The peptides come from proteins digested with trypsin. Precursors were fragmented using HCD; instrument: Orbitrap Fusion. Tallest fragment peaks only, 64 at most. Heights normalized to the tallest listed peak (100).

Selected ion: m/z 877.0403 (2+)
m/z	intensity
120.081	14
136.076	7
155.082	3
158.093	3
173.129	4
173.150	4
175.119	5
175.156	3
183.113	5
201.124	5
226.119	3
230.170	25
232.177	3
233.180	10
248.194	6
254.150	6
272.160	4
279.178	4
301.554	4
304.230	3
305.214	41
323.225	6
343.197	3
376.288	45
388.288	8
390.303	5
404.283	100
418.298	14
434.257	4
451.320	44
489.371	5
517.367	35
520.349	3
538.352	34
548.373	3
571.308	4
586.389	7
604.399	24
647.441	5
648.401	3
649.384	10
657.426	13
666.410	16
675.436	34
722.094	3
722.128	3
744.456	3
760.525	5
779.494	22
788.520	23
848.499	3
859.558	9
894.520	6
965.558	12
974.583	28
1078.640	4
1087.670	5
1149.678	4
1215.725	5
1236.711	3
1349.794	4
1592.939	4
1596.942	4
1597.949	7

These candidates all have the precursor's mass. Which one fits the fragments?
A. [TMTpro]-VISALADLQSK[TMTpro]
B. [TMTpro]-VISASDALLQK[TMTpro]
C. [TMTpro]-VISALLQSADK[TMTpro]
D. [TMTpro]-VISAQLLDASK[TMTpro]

Option A. Matched b and y ion counts: 19 for A, 9 for B, 11 for C and 11 for D.

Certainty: 0.99
Fragment assignments:
451.320 y1
538.352 y2
666.410 y3
779.494 y4
894.520 y5
965.558 y6
1078.640 y7
1149.678 y8
1236.711 y9
1349.794 y10
404.283 b1
517.367 b2
604.399 b3
675.436 b4
788.520 b5
859.558 b6
974.583 b7
1087.670 b8
1215.725 b9
648.401 y3-H2O
649.384 y3-NH3
586.389 b3-H2O
657.426 b4-H2O
376.288 a1
489.371 a2
647.441 a4
760.525 a5
173.129 int(IS-CO)
183.113 int(IS-H2O)
201.124 int(IS)
254.150 int(ISA-H2O)
272.160 int(ISA)
343.197 int(SALA)
305.214 whole tag